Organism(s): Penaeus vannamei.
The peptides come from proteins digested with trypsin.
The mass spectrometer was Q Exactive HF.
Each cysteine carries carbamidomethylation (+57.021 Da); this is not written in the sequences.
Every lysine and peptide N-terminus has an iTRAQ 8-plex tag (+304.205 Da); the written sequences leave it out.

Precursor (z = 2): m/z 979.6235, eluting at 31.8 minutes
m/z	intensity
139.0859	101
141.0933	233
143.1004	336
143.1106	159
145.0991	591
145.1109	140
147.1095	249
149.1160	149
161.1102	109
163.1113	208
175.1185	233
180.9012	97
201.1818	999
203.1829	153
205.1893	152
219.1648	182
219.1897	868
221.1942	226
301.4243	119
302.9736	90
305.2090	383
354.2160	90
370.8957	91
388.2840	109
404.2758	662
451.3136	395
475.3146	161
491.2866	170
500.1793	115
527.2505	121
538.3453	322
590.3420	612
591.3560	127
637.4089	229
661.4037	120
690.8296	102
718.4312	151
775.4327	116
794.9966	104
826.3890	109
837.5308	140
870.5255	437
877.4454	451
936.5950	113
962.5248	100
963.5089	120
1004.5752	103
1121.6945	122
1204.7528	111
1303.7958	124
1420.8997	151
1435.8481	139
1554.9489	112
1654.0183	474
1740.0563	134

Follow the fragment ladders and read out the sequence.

Precursor (2+) at m/z 979.6235: neutral mass 1957.232 Da.

y series, read from the C-terminus, starting from water plus a proton (19.018):
y1 451.3136: +432.2958 = K(+304.21)
y2 538.3453: +87.0317 = S
y3 637.4089: +99.0636 = V
y5 837.5308: +200.1219 = perhaps L/I + S, or T + V (order unknown)
y6 936.5950: +99.0642 = V
y? 1554.9489: +618.3539 = a gap (residues unknown)
End of the y ladder to MH+: 403.29 = V with the terminal +304.21

b series, N-terminal end first, starting from the mass of a proton (1.007):
b1 404.2758: +403.2685 = V with the terminal +304.21
b2 475.3146: +71.0388 = A
b3 590.3420: +115.0274 = D
b5 1121.6945: +531.3525 = perhaps K(+304.21) + V (order unknown)

From b 590.3420, y 936.5950 and the neutral mass: 432.31 = K(+304.21)

Together the steps give VADKV[200.1219 Da]VSK, with each open stretch written as its mass.

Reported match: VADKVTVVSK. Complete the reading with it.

200.1219 = TV (calculated 200.116)
The whole peptide comes to 1957.234 Da, against 1957.232 measured.

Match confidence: near certain
Interpreted peaks: 451.3136 is y1, 538.3453 is y2, 637.4089 is y3, 837.5308 is y5, 936.5950 is y6, 1554.9489 is y9, 404.2758 is b1, 475.3146 is b2, 590.3420 is b3, 1121.6945 is b5, 661.4037 is b7^2, 1420.8997 is b8, 1204.7528 is b6-H2O, 1303.7958 is b7-H2O, 718.4312 is int(ADKV), 305.2090 is whole tag